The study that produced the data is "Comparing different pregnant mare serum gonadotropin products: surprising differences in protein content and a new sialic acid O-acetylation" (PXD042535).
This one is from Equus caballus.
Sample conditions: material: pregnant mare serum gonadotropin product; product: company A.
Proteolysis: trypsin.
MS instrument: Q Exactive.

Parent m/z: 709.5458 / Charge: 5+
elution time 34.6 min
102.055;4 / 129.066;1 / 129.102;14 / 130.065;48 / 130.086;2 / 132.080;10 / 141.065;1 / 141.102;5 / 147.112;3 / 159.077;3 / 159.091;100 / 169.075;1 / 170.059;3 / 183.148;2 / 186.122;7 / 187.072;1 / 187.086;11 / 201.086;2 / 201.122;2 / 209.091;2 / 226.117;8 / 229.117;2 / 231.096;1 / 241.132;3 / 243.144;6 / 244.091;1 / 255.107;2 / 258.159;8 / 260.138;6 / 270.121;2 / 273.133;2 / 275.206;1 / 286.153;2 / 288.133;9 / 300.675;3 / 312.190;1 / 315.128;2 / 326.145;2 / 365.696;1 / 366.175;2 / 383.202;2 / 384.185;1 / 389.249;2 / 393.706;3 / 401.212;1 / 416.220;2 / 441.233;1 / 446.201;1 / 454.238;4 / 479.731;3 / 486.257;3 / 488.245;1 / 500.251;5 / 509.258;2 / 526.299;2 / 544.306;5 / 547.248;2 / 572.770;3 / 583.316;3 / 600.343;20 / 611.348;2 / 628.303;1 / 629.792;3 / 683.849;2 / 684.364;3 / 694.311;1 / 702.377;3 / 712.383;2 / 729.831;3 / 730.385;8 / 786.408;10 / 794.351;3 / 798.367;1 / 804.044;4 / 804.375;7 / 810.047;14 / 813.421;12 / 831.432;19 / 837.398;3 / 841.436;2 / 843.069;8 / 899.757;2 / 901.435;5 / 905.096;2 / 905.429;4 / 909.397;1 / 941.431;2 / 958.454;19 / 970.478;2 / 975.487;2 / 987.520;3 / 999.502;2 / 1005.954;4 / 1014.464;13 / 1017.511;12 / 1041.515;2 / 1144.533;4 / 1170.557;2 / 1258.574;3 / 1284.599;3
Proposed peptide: [Carbamidomethyl]-KVGTTWTWVGTNKPLTEEAENWGDGEPNNKK (likely) / K[Carbamidomethyl]VGTTWTWVGTNKPLTEEAENWGDGEPNNKK (long shot)
Protein match: Selectin L (SELL, F7E0Z9)
Organism: Equus caballus
Observed mass: 3542.693 Da
Peaks accounted for under the best match:
- imm. E, 102.055
- y1-H2O, 129.102
- y1-NH3, 130.086
- int. GT-H2O, 141.065
- y1, 147.112
- int. GT, 159.077
- imm. W, 159.091
- b1, 186.122
- int. GE, 187.072
- int. EA, 201.086
- int. TE, 231.096
- int. NK, 243.144
- int. EN, 244.091
- int. WV-CO, 258.159
- int. TW-CO, 260.138
- int. TW-H2O, 270.121
- y2, 275.206
- int. WV, 286.153
- int. TW, 288.133
- y5++, 300.675
- int. PLT, 312.190
- int. AEN, 315.128
- int. PNN, 326.145
- b6++, 365.696
- y3, 389.249
- y7++, 393.706
- int. GTNK, 401.212
- b7++, 416.220
- int. PLTE, 441.233
- int. GTTW, 446.201
- int. PNNK, 454.238
- y9++, 479.731
- b8-H2O++, 500.251
- b8++, 509.258
- b5-H2O, 526.299
- b5, 544.306
- y10++, 572.770
- y5-NH3, 583.316
- y5, 600.343
- y11++, 629.792
- y12++, 694.311
- y13++, 729.831
- b6, 730.385
- y7, 786.408
- y14++, 794.351
- y22+++, 810.047
- b7-H2O, 813.421
- b7, 831.432
- y23+++, 843.069
- y8, 901.435
- y24+++, 905.096
- y24+++ isotope, 905.429
- y16++, 909.397
- y9-NH3, 941.431
- y9, 958.454
- b8-H2O, 999.502
- y18-NH3++, 1005.954
- y18++, 1014.464
- b8, 1017.511
- y10, 1144.533
- y11, 1258.574